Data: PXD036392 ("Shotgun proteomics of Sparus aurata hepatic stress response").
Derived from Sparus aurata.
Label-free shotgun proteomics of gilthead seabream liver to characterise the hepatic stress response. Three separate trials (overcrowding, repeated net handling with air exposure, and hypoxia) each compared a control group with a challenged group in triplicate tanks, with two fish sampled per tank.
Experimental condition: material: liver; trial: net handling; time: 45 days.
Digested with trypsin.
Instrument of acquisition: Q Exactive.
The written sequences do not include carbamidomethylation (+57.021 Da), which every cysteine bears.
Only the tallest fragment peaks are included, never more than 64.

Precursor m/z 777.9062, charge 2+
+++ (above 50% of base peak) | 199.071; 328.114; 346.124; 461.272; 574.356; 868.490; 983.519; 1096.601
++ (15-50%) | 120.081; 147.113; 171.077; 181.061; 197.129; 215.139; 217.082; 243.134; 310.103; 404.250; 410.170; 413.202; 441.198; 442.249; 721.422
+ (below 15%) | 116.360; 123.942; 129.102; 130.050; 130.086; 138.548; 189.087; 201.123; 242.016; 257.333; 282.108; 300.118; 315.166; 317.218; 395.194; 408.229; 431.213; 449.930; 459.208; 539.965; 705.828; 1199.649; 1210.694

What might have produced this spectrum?
ESEIIDFFLGSGLK (confidence 0.99)

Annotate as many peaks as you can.
ion	m/z
F immonium	120.081
y(1)-H2O+	129.102
y(1)-NH3+	130.086
y(1)+	147.113
a(2)+	189.087
b(2)-H2O+	199.071
internal EI-CO	215.139
b(2)+	217.082
internal EI	243.134
internal LGSG	315.166
y(3)+	317.218
b(3)-H2O+	328.114
b(3)+	346.124
y(4)+	404.250
internal FFL	408.229
internal DFF	410.170
a(4)+	431.213
b(4)-H2O+	441.198
b(4)+	459.208
y(5)+	461.272
y(6)+	574.356
y(7)+	721.422
y(8)+	868.490
y(9)+	983.519
y(10)+	1096.601

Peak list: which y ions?
y1, y3, y4, y5, y6, y7, y8, y9 and y10.

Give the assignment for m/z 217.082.
That peak, m/z 217.082, is b(2)+: the first 2 residues (ES), charge 1+.